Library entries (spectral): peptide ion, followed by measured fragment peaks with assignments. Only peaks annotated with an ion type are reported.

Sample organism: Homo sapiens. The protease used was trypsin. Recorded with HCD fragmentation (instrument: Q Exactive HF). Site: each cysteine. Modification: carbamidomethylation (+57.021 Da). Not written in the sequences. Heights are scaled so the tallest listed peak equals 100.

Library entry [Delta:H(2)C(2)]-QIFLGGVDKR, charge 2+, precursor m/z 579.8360
120.080 100 immonium F
127.086 49 a1
155.081 12 b1
158.092 4 y1-NH3
175.118 40 y1
233.164 9 int. IF-CO
240.170 78 a2
251.139 9 b2-NH3
261.159 4 int. IF
268.165 37 b2
286.187 4 y2-NH3
303.213 71 y2
316.179 3 y6²⁺
372.721 4 y7²⁺
401.213 5 y3-NH3
415.234 6 b3
418.240 3 y3
574.330 6 y5
614.325 6 y6-NH3
631.350 50 y6
744.434 30 y7
874.476 4 y8-NH3
891.502 65 y8
How sure: fairly high

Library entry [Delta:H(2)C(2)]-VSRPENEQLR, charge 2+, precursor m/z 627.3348
157.108 6 y1-H2O
158.092 19 y1-NH3
175.119 52 y1
185.128 25 a2
195.112 8 b2-H2O
199.107 5 int. PE-CO
213.123 16 b2
227.102 8 int. PE
351.213 3 b3-H2O
352.197 7 b3-NH3
355.183 3 b6²⁺
369.224 25 b3
416.262 11 y3
419.704 8 b7²⁺
443.223 13 y7²⁺
483.732 4 b8²⁺
512.760 9 y8-NH3²⁺
545.301 5 y4
564.789 5 y9²⁺
567.322 4 a5
595.316 10 b5
618.327 16 parent-H2O²⁺
642.318 5 y5-NH3
659.345 17 y5
709.357 5 b6
788.383 8 y6
810.406 11 a7
838.404 20 b7
868.412 7 y7-NH3
885.440 100 y7
938.462 9 a8
966.461 17 b8
1024.510 9 y8-NH3
1111.545 5 y9-NH3
How sure: fairly high

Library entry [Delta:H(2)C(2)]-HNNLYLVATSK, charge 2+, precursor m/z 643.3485
129.102 93 y1-H2O
130.086 43 y1-NH3
136.075 52 immonium Y
136.086 65 a1
147.113 73 y1
164.081 50 b1
216.134 28 y2-H2O
234.144 55 y2
272.160 14 int. VAT
277.155 11 int. LY
278.124 41 b2
334.661 18 b5²⁺
335.191 32 y3
392.167 34 b3
406.228 21 y4
477.254 16 a4
505.251 80 b4
505.296 14 y5
640.321 22 a5
668.313 100 b5
781.396 69 b6
880.467 12 b7
How sure: fairly high